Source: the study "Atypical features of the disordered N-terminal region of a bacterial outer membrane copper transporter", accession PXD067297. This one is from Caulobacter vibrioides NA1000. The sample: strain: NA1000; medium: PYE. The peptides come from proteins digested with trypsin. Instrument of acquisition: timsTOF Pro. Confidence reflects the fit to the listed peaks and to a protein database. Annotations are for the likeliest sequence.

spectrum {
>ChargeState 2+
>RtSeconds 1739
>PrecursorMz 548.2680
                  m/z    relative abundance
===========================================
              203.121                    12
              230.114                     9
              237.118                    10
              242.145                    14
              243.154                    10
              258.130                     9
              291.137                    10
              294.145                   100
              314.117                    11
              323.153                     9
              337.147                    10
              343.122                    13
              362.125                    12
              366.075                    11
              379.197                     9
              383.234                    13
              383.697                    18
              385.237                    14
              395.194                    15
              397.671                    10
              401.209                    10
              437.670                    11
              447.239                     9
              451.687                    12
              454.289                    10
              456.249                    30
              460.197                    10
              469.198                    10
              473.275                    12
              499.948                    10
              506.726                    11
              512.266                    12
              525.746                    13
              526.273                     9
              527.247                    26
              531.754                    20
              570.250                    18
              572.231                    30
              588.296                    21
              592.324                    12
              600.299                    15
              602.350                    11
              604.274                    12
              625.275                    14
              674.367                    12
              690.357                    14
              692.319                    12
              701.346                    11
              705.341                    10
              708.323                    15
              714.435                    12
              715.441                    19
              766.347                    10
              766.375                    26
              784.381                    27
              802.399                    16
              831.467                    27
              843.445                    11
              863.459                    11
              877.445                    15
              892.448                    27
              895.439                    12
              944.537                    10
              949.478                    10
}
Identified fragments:
294.145 y2
395.194 y3
242.145 b3
456.249 b5
600.299 b7
701.346 b8
802.399 b9
949.478 b10
784.381 b9-H2O
Peptide call: LGAVDSGTTFQ, 0.99
PTMs: none
Formula: C47H74N12O18
Calculated monoisotopic mass: 1094.5244 Da
Error: -2.7 ppm
Bond coverage: 6 of 10
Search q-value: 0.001
Protein match: SH3 domain protein (CCNA_03169, A0A0H3CAX6)
Protein positions: 153-163
Species: Caulobacter vibrioides
Precursor neutral mass: 1094.521 Da
Specificity: one end was not made by the enzyme
Order not shown by the fragments: L1-A3, V4-D5, S6-G7